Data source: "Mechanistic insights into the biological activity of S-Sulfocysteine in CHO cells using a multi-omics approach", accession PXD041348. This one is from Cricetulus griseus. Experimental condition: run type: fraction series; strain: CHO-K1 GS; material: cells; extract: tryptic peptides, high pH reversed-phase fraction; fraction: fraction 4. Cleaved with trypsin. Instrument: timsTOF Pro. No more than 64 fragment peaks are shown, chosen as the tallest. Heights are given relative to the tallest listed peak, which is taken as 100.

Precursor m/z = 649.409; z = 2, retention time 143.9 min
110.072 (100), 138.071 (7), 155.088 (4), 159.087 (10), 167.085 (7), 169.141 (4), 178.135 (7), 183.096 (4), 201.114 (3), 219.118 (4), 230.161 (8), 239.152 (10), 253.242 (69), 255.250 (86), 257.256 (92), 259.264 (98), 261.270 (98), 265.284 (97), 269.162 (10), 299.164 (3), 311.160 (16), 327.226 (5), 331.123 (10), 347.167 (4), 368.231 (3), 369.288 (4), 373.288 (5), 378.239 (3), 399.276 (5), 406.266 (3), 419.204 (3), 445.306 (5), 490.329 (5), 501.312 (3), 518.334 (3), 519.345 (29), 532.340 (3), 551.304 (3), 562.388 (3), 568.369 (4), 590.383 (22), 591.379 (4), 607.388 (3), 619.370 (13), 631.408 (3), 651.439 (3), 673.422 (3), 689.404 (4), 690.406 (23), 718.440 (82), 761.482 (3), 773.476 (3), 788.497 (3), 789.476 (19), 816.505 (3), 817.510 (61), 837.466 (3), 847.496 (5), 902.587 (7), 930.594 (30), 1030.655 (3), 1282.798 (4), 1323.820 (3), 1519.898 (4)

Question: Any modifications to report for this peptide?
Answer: Yep: a TMTpro tag on the N-terminus.

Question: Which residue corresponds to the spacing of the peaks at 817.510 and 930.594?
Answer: The distance between the peaks is 113.084, which fits the residue mass of leucine or isoleucine (L/I), 113.084.

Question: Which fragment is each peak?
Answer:
* 269.162 = y2 +HL
* 368.231 = y3 +V
* 406.266 = b1 +[TMTpro]-T
* 519.345 = b2 +I
* 590.383 = b3 +A
* 718.440 = b4 +Q
* 817.510 = b5 +V
* 930.594 = b6 +L
* 562.388 = a3
* 110.072 = H immonium

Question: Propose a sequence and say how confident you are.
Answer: [TMTpro]-TIAQVLVHL (99%)

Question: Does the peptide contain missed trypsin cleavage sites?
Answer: Zero missed sites.